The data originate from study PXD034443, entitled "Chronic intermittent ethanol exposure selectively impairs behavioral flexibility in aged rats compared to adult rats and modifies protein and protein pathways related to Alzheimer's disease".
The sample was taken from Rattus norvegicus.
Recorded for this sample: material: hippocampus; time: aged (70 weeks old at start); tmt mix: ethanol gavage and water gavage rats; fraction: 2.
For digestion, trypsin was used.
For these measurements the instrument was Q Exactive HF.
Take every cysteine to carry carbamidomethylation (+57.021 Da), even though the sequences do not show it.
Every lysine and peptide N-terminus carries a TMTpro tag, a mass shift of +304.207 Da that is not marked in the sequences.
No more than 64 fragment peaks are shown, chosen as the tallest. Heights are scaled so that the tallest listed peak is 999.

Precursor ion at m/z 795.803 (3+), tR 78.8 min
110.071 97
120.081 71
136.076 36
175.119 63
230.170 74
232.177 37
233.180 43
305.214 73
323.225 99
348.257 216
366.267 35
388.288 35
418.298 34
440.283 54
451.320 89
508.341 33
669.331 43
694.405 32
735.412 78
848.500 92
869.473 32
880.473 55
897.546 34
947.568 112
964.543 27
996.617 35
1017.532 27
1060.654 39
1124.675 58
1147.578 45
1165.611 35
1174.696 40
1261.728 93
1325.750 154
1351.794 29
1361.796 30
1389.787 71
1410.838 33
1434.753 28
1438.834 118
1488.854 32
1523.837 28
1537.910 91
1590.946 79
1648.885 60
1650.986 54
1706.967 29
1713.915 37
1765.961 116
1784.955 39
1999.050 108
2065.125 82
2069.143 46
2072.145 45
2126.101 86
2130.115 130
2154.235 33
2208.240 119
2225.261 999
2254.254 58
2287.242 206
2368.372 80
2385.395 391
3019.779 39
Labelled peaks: 175.12 y1+, 735.41 y6+, 848.50 y7+, 947.57 y8+, 1060.65 y9+, 1174.70 y10+, 1261.73 y11+, 1389.79 y12+, 1488.85 y13+, 1648.89 y14+, 897.55 b2+, 996.62 b3+, 1124.68 b4+, 1325.75 b6+, 1438.83 b7+, 1537.91 b8+, 1650.99 b9+, 1410.84 a7+, 2385.40 prec+, 120.08 immonium F, 305.21 tag ion
First choice: KCVQSNIVLLTQAFR
Match confidence: 0.99
Calculated mass: 2384.3859 Da; Share of listed intensity explained: 33%; Cleavages seen: 10 of 14; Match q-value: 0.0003; Source protein: Glutaminase kidney isoform, mitochondrial (Gls, P13264); Location: 207-221; Species: Rattus norvegicus; Precursor neutral mass: 2384.387 Da